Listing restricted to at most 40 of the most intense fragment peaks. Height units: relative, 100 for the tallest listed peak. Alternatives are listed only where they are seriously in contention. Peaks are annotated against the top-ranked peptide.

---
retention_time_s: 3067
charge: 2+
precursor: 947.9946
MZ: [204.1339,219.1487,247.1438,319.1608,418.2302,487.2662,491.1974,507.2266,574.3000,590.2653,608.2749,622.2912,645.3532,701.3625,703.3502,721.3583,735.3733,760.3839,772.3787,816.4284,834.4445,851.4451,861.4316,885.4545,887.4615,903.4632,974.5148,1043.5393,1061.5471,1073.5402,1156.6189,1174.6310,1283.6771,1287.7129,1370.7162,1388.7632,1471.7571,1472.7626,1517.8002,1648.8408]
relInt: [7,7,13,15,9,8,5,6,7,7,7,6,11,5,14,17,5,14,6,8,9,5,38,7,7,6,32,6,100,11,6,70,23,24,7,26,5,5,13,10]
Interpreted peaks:
mz,ion
204.1339,y2 +GK
319.1608,y3 +D
418.2302,y4 +V
645.3532,y6 +NL
760.3839,y7 +D
861.4316,y8 +T
974.5148,y9 +L
1061.5471,y10 +S
1174.6310,y11 +L
1287.7129,y12 +L
1388.7632,y13 +T
1517.8002,y14 +E
1648.8408,y15 +M
247.1438,b2 +VF
507.2266,b4 +ME
608.2749,b5 +T
721.3583,b6 +L
834.4445,b7 +L
1043.5393,y10-H2O
1156.6189,y11-H2O
590.2653,b5-H2O
703.3502,b6-H2O
816.4284,b7-H2O
903.4632,b8-H2O
219.1487,a2
Top candidate: VFMETLLSLTDNLVDGK
Confidence in the match: 99%
Chemical formula: C84H139N19O28S | Matched intensity: 81% | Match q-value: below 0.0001 | Protein: NAD-specific glutamate dehydrogenase (gdhB, A0A0D8FYP6) | Position in protein: 849-865 | Protein's organism: Ferrimicrobium acidiphilum

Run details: Species of origin: Ferrimicrobium acidiphilum DSM 19497. Experimental condition: strain: DSM 19497; material: cells. Proteins were digested with trypsin. Mass spectrometer: Orbitrap Fusion. Fragmentation method: HCD.